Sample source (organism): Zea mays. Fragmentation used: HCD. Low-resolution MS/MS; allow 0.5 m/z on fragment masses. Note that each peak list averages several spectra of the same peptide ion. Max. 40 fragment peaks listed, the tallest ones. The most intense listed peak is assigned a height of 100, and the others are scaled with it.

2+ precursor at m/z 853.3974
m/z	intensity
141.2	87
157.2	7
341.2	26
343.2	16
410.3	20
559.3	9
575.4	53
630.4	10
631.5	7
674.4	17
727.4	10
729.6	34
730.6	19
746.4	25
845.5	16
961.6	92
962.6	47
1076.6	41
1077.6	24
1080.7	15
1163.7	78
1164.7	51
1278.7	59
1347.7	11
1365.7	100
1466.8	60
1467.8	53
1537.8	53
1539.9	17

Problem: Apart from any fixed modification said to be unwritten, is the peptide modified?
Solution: The answer is no.

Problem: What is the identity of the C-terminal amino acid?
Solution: Arginine (R)

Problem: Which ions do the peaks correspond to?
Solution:
575.4	y5
961.6	y9
1076.6	y10
1163.7	y11
1278.7	y12
1365.7	y13
1466.8	y14
1537.8	y15
341.2	b4
630.4	b7
157.2	y1-H2O
1347.7	y13-H2O
674.4	y13-H2O++
410.3	b5-H2O
141.2	a2
727.4	b8-H2O or y7-H2O
962.6	y9 isotope
1077.6	y10 isotope
1164.7	y11 isotope
1467.8	y14 isotope

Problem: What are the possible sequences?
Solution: APATSDSDSEGLAESLR
Probability correct: 0.99